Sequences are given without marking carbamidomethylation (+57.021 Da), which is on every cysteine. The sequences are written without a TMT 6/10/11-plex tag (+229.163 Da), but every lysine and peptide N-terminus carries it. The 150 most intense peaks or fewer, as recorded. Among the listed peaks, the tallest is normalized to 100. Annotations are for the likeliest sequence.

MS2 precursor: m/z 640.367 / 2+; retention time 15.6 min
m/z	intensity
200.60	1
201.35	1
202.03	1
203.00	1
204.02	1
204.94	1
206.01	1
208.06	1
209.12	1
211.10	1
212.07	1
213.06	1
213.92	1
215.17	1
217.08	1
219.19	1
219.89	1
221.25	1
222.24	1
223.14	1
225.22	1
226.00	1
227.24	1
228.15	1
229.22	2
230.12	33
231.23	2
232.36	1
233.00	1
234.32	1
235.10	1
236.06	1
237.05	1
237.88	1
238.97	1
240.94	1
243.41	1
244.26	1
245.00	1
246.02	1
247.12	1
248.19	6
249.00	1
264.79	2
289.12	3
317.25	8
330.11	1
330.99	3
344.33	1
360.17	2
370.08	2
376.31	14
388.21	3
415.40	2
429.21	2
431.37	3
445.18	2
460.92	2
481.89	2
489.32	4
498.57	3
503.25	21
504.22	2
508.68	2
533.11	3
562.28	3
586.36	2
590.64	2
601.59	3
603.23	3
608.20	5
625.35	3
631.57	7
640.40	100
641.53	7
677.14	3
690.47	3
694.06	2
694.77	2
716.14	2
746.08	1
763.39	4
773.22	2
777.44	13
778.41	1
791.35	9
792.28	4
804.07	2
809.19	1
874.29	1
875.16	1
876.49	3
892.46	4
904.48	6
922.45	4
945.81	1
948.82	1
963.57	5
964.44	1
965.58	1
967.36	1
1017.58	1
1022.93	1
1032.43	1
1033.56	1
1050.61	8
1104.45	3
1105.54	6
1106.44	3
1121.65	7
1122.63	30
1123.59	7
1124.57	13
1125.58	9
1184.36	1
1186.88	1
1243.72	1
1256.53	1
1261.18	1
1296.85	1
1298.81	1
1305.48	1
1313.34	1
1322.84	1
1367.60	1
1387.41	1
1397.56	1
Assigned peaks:
mz,ion
376.31,y1 +K
489.32,y2 +L
690.47,y4 +SN
777.44,y5 +S
892.46,y6 +D
963.57,y7 +A
317.25,b1 +S
388.21,b2 +A
503.25,b3 +D
791.35,b6 +SSN
904.48,b7 +L
586.36,y3-17
289.12,a1
360.17,a2
562.28,a4
763.39,a6
876.49,a7
631.57,prec-18^2
504.22,b3+i
778.41,y5+i
792.28,b6+i
964.44,y7+i
Possible peptides:
#1 SADSSNLK	0.99
Mods: only the fixed ones; Intensity explained: 27%; Backbone bonds with an ion: 6 of 7; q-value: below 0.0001; Observed mass: 1278.719 Da

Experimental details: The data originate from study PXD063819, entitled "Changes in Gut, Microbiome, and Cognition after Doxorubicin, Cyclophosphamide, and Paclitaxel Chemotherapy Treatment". Species of origin: Mus musculus. The digestion used trypsin. Run on Orbitrap Eclipse. Fragment m/z values are accurate only to about 0.5.